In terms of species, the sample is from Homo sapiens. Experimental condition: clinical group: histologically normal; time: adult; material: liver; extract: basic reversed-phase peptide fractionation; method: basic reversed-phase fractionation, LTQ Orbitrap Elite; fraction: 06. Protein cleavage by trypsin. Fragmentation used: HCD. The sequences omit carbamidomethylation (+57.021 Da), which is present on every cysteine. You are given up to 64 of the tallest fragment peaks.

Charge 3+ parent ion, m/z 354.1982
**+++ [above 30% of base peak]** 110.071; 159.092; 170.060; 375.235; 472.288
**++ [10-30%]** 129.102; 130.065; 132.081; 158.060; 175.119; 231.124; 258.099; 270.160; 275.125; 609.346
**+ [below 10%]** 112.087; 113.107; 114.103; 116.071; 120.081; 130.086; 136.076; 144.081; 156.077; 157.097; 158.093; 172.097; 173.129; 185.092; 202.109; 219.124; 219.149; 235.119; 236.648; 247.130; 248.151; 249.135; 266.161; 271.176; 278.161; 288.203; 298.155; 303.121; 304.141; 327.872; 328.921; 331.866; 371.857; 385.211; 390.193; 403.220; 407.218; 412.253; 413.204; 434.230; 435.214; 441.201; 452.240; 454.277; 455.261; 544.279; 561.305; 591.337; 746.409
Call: WKHHPSIR - 0.99
Molecular formula: C49H73N17O10
Precursor error: +0.1 ppm
Source protein: Electron transfer flavoprotein-ubiquinone oxidoreductase, mitochondrial (ETFDH, Q16134)
Location: 343-350
Neutral mass: 1059.573 Da
Assignments: y1 175.119, y2 288.203, y3 375.235, y4 472.288, y4^2 236.648, y5 609.346, y6 746.409, b2^2 158.093, b3 452.240, y2-NH3 271.176, y4-H2O 454.277, y4-NH3 455.261, y5-H2O 591.337, b2-NH3 298.155, b3-H2O 434.230, b3-NH3 435.214, int(PS-CO) 157.097, int(PS) 185.092, int(HP) 235.119, int(HH-CO) 247.130, int(KH) 266.161, int(HH) 275.125, int(KHH) 403.220, imm(H) 110.071, imm(R-NH3) 112.087, imm(W) 159.092